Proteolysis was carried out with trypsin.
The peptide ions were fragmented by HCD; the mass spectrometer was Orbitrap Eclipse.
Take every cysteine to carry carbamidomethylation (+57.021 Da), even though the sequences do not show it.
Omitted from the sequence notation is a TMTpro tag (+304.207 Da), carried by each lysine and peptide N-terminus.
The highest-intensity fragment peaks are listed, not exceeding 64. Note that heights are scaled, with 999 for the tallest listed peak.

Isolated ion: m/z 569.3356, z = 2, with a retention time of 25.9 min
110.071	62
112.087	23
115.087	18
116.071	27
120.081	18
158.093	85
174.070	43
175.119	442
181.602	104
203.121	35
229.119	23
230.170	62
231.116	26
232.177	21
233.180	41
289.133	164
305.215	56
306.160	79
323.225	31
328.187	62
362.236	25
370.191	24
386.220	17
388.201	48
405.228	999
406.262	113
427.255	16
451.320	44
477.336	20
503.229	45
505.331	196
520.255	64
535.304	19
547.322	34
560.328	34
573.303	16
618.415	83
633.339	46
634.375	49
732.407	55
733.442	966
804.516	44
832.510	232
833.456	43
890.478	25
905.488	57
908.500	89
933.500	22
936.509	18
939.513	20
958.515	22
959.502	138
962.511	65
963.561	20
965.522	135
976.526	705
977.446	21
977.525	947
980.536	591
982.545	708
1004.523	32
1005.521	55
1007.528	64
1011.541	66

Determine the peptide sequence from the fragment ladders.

Precursor m/z 569.3356, charge 2+, neutral mass 1136.657 Da.

Reading the y ions from the C-terminus, with water plus a proton (19.018) as the start:
y1 175.119: +156.101 = R
y2 306.160: +131.041 = M
y3 405.228: +99.068 = V
y4 520.255: +115.027 = D
y5 633.339: +113.084 = L/I
y6 732.407: +99.068 = V
Gap from the last y ion to MH+: 405.26 = T with the terminal +304.21

b series from the N-terminal end, starting value H+ (1.007):
b1 406.262: +405.255 = T with the terminal +304.21
b2 505.331: +99.069 = V
b3 618.415: +113.084 = L/I
b4 733.442: +115.027 = D
b5 832.510: +99.068 = V
MH+ minus water minus the last b ion: 287.14 = tentatively M + R, or T + W, order unknown

Answer: the peptide is TVLDVMR, with calculated mass 1136.655 Da. The mass differences alone cannot distinguish L from I.

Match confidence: 0.99
Assignments: 112.09 (imm(R-NH3)) | 158.09 (y1-NH3+) | 175.12 (y1+) | 203.12 (internal VM-CO) | 229.12 (internal LD) | 231.12 (internal VM) | 289.13 (y2-NH3+) | 305.22 (tag ion) | 306.16 (y2+) | 328.19 (internal VLD) | 388.20 (y3-NH3+) | 405.23 (y3+) | 406.26 (b1+) | 427.26 (internal VLDV) | 477.34 (a2+) | 503.23 (y4-NH3+) | 505.33 (b2+) | 520.26 (y4+) | 560.33 (prec-H2O++) | 618.42 (b3+) | 633.34 (y5+) | 732.41 (y6+) | 733.44 (b4+) | 804.52 (a5+) | 832.51 (b5+)